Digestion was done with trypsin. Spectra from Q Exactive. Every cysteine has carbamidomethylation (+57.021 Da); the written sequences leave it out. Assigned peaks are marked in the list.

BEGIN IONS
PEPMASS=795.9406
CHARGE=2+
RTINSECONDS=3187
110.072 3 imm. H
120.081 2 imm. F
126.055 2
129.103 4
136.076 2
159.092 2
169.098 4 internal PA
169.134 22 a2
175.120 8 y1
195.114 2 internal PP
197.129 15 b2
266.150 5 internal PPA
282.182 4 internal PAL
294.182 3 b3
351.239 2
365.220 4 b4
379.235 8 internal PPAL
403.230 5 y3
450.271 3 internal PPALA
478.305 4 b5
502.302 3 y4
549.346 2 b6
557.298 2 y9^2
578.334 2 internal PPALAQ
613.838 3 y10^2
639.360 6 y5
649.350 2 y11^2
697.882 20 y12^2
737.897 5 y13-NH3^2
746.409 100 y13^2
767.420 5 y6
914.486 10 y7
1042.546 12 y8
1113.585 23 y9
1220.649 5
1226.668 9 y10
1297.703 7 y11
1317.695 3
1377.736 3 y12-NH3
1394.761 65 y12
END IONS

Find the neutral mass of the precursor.
Taking the proton mass 1.00728 off the m/z and then multiplying by 2 gives 1589.867 Da.

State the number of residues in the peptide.
The peptide has 14 residues.

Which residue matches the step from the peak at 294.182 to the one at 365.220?
The difference is 71.038, which corresponds to alanine (A), residue mass 71.037.

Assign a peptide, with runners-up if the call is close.
VPPALAQFQHVLDR 99%

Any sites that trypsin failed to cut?
Count: 0.

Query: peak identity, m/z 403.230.
For m/z 403.230, the assignment is y3: the last 3 residues (LDR), charge 1+.